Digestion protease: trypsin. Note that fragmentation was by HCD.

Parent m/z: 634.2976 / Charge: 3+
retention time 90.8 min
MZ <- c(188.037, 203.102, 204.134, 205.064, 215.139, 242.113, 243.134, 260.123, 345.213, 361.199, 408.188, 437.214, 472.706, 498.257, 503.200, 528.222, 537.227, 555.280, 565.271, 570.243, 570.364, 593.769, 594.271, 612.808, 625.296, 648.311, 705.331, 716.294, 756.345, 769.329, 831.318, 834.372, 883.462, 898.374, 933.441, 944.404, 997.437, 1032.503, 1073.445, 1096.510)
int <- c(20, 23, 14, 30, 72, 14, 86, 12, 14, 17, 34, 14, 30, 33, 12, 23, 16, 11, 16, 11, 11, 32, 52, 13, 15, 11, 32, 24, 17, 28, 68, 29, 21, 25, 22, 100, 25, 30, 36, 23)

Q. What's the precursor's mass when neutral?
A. 1899.871 Da, obtained as 3 × (m/z − 1.00728).

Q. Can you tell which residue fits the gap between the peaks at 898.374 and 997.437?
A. They sit 99.063 apart, and that matches valine (V) (residue mass 99.068).

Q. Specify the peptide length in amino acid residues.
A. Residue count: 16.

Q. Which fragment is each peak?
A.
437.214 → y3 +FDR
565.271 → y4 +Q
769.329 → y6 +GM[+15.9949]
898.374 → y7 +E
997.437 → y8 +V
1096.510 → y9 +V
612.808 → y10^2+ +K
205.064 → b2 +GM[+15.9949]
648.311 → y5-CH4SO
705.331 → y6-CH4SO
834.372 → y7-CH4SO
933.441 → y8-CH4SO
1032.503 → y9-CH4SO

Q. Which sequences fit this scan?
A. GM[+15.9949]ETELKVVEGM[+15.9949]QFDR
How sure: near certain, 99%
Could also be: -